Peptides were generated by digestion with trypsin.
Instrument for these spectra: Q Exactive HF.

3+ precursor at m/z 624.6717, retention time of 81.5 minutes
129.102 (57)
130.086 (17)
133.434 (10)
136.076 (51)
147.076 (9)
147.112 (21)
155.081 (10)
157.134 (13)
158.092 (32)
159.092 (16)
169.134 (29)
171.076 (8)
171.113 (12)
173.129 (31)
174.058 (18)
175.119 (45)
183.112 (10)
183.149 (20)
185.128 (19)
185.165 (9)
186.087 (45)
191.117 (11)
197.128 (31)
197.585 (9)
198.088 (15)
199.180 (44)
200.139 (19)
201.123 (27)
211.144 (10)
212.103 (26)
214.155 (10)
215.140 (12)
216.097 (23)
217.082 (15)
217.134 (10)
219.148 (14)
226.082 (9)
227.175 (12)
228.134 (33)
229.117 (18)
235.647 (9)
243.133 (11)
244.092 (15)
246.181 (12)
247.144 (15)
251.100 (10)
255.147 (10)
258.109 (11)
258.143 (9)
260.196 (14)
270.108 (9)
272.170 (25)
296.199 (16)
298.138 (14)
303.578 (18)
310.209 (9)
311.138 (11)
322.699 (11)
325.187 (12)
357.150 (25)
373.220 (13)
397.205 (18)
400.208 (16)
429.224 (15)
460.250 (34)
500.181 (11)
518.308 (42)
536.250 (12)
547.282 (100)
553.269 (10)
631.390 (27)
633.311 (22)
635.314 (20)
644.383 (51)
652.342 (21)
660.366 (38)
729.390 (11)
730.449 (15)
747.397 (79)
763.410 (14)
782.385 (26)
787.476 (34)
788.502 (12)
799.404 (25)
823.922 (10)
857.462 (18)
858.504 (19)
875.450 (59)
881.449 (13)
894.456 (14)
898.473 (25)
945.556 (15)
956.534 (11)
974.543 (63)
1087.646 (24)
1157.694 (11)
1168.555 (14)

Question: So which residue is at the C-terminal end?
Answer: R, that is, arginine.

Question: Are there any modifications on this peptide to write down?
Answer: Modifications to report: none.

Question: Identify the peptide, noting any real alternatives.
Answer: NAGNPVVFVVQSLSSTPR
Estimated probability: 0.99
Other candidates: none in contention

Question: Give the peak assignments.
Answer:
158.09  a2+
175.12  y1+
186.09  b2+
226.08  b3-NH3+
255.15  y2-NH3+
272.17  y2+
296.20  internal-PVV
357.15  b4+
373.22  y3+
429.22  y8-H2O++
460.25  y4+
536.25  b6-NH3+
547.28  y5+
553.27  b6+
635.31  b7-NH3+
652.34  b7+
660.37  y6+
729.39  y7-H2O+
747.40  y7+
782.39  b8-NH3+
799.40  b8+
875.45  y8+
881.45  b9-NH3+
898.47  b9+

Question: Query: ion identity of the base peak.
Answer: Ion: y5+. m/z: 547.282. Corresponds to the last 5 residues (SSTPR), charge 1+.

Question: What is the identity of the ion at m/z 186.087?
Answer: m/z 186.087, ion b2+, the first 2 residues (NA), charge 1+.

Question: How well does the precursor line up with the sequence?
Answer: Error +1.7 ppm vs. calculated m/z 624.6706.

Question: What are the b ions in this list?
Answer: b2, b4, b6, b7, b8 and b9.